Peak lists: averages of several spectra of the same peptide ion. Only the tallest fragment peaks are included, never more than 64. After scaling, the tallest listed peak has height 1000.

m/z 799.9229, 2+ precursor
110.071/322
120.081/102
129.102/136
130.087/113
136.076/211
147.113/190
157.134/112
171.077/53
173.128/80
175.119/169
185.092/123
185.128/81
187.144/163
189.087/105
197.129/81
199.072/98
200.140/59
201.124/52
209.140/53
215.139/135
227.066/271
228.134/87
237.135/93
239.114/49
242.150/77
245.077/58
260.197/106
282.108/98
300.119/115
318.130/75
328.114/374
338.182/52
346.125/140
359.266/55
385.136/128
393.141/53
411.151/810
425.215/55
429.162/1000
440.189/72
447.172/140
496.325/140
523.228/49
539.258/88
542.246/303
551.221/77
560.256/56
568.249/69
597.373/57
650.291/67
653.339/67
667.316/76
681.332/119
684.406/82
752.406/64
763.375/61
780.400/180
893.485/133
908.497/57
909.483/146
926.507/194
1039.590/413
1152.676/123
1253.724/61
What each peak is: 147.113 -> y(1) +K, 260.197 -> y(2) +I, 359.266 -> y(3) +V, 496.325 -> y(4) +H, 597.373 -> y(5) +T, 684.406 -> y(6) +S, 926.507 -> y(8) +QN, 1039.590 -> y(9) +L, 1152.676 -> y(10) +I, 1253.724 -> y(11) +T, 245.077 -> b(2) +(ac)-SD, 346.125 -> b(3) +T, 447.172 -> b(4) +T, 560.256 -> b(5) +I, 129.102 -> y(1)-H2O, 130.087 -> y(1)-NH3, 908.497 -> y(8)-H2O, 909.483 -> y(8)-NH3, 227.066 -> b(2)-H2O, 328.114 -> b(3)-H2O, 429.162 -> b(4)-H2O, 542.246 -> b(5)-H2O, 318.130 -> a(3), 171.077 -> internal ST-H2O, 187.144 -> internal TI-CO, 189.087 -> internal ST, 197.129 -> internal TI-H2O, 209.140 -> internal HV-CO, 215.139 -> internal TI, 237.135 -> internal HV, 239.114 -> internal TH, 242.150 -> internal LQ, 338.182 -> internal THV, 425.215 -> internal STHV, 440.189 -> internal NSTH, 110.071 -> H immonium
Top hit: (ac)-SDTTILQNSTHVIK (prob. 0.99)
Mods: acetylation on the N-terminus
Theoretical neutral mass: 1597.8312 Da
Cleavages seen: 11 of 13
Protein match: 2-methylcitrate synthase (prpC, P31660)
Species: Escherichia coli
Order not shown by the fragments: S1-D2, Q7-N8

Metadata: The analysed material came from Escherichia coli. Dissociation method: HCD.